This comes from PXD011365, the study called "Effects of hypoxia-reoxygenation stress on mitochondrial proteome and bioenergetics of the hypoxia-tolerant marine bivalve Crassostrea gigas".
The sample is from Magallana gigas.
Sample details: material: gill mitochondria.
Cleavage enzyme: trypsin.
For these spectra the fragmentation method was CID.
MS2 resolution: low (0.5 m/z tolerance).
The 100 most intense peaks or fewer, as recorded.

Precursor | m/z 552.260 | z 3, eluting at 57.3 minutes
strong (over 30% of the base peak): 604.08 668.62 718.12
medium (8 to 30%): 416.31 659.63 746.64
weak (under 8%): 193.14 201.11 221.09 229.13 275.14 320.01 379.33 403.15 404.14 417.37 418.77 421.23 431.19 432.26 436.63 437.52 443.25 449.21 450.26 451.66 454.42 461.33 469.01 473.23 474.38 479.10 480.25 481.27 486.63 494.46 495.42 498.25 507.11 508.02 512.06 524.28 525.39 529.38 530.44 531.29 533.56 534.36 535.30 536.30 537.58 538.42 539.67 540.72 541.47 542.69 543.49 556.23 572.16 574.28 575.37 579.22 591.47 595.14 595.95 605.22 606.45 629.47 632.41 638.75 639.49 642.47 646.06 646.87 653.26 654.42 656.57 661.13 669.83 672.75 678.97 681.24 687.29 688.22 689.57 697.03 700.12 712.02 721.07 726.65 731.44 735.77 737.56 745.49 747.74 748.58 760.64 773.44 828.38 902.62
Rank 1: YGVEPSDAWRDFGR 90%
Mods: none | Molecular formula: C74H103N21O23 | Calculated monoisotopic mass: 1653.7536 Da | Intensity explained: 70% | Order not shown by the fragments: P5-D7, A8-D11, F12-R14
Fragment assignments: 379.33 y3; 454.42 y7^2; 604.08 y10^2; 403.15 y10^3; 668.62 y11^2; 718.12 y12^2; 479.10 y12^3; 746.64 y13^2; 221.09 b2; 320.01 b3; 449.21 b4; 632.41 y5-18; 659.63 y11-18^2; 450.26 b4 isotope